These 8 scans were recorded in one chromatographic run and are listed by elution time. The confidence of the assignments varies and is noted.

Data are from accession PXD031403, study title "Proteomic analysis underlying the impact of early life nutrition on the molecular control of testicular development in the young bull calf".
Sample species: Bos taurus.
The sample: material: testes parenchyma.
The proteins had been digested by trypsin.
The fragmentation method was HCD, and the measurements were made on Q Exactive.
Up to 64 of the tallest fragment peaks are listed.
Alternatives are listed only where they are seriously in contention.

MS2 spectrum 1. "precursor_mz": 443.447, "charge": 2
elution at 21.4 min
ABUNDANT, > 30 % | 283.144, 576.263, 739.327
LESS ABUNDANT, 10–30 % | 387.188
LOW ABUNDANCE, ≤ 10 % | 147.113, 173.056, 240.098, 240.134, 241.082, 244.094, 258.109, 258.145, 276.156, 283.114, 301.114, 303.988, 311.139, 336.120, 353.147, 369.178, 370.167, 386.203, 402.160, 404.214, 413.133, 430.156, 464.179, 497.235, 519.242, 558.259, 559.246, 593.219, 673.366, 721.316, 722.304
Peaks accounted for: nothing assigned
Putative peptide: no reliable match

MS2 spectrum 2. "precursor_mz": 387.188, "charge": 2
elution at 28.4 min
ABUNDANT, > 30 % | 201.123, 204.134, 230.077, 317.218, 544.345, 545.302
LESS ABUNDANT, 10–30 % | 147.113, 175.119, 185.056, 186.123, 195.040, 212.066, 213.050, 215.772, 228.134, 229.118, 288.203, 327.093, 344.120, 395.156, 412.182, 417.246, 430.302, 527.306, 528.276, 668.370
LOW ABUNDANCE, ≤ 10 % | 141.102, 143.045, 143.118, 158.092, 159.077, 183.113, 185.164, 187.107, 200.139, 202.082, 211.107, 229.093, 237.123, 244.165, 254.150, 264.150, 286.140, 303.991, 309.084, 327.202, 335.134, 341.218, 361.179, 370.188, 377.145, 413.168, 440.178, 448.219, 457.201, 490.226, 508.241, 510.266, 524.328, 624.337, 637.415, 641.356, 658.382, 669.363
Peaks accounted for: nothing assigned
Putative peptide: unassigned
Part of the spectrum fits: DNNLLGK (2+, m/z 387.21): y1 147.11, y2 204.13, b2 230.08, y3 317.22, b3 344.12, y4 430.30, b4 457.20, y5 544.35

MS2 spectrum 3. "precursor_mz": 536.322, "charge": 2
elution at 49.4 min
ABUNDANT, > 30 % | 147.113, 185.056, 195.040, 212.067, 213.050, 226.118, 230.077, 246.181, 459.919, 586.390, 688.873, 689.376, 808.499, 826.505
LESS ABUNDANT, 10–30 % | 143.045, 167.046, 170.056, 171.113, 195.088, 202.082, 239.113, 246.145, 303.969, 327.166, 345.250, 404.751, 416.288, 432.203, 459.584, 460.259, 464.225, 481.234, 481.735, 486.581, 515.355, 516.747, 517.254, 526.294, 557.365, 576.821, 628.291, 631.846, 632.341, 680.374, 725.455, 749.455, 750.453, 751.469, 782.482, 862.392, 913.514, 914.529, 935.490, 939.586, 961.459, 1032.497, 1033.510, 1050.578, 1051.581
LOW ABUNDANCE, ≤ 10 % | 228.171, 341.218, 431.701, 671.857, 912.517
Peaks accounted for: nothing assigned
Putative peptide: none found
Part of the spectrum fits: DNPQTHYYAVAVVK (3+, m/z 535.61): y1 147.11, b2 230.08, y2 246.18, y3 345.25, y4 416.29, y5 515.36, y6 586.39, y7 749.46, y8 912.52

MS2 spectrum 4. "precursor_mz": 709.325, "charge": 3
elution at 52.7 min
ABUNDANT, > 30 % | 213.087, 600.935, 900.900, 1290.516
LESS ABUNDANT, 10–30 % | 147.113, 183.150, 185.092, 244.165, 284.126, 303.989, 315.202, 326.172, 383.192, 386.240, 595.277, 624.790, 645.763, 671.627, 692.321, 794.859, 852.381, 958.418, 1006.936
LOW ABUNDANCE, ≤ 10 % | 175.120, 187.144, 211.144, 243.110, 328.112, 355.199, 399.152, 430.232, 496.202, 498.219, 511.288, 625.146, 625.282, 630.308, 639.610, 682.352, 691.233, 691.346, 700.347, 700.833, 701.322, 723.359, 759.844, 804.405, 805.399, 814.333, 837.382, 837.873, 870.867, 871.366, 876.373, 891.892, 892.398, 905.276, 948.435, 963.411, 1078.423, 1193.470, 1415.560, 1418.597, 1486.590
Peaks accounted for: nothing assigned
Putative peptide: no confident match

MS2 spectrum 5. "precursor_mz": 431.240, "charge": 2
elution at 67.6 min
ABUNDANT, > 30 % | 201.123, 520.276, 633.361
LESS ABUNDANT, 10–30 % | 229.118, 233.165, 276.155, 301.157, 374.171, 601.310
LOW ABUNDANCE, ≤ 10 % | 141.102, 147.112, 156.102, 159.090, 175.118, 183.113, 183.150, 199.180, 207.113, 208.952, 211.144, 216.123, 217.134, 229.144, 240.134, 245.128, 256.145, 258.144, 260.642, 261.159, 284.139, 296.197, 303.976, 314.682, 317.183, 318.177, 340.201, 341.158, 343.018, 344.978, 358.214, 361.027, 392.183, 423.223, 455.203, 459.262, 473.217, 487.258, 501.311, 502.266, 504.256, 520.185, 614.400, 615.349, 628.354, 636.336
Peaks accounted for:
147.11,y1
183.15,int LP-CO
201.12,a2
211.14,int LP
217.13,int PF-CO
229.12,b2
245.13,int PF
258.14,y2-H2O
260.64,y4^2
276.16,y2
317.18,y5^2
374.17,int PFE
423.22,y3
487.26,int LPFE
502.27,y4-H2O
520.28,y4
615.35,y5-H2O
633.36,y5
Putative peptide: DILPFEK
Probability correct: 0.85
Likely interfering peptide: LFPWGNK (2+, m/z 431.23): b2 261.16, y3 318.18, b3 358.21, y4 504.26, b5 601.31

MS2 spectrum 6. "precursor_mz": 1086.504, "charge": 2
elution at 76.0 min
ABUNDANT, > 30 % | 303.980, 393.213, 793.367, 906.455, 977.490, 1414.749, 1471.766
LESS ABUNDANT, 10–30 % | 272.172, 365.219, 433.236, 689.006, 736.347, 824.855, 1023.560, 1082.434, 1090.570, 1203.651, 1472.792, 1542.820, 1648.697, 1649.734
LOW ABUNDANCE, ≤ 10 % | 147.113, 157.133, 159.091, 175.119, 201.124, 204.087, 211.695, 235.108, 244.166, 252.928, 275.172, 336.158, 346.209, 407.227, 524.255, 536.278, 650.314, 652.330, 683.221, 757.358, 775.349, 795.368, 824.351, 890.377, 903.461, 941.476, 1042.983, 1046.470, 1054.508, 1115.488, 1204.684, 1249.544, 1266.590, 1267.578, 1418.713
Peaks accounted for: nothing assigned
Putative peptide: unknown

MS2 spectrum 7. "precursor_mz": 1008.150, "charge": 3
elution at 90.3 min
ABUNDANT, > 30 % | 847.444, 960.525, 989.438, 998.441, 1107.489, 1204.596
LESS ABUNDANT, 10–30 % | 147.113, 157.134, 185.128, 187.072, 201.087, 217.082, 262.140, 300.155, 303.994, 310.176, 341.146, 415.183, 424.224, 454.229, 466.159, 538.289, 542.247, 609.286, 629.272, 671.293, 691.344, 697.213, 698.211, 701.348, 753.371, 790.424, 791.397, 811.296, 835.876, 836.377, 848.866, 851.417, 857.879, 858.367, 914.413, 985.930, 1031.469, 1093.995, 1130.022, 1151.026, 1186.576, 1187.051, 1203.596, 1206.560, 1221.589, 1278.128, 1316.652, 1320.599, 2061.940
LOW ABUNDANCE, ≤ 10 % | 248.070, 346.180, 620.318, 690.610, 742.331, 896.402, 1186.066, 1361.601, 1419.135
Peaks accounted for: nothing assigned
Putative peptide: unidentified

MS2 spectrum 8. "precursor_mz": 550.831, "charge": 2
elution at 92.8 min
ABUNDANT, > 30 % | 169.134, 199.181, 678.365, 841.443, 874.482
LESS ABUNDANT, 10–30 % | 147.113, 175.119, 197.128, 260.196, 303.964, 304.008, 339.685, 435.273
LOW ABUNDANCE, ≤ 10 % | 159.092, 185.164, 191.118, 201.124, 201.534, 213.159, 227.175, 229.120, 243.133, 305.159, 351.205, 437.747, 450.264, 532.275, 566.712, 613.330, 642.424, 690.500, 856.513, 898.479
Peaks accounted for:
147.11,y1
169.13,int PV-CO
197.13,int PV
199.18,a2
227.18,b2
339.69,y6^2
351.21,y3
437.75,y8^2
678.37,y6
874.48,y8
Putative peptide: LIPVPMVGFK
Probability correct: 0.75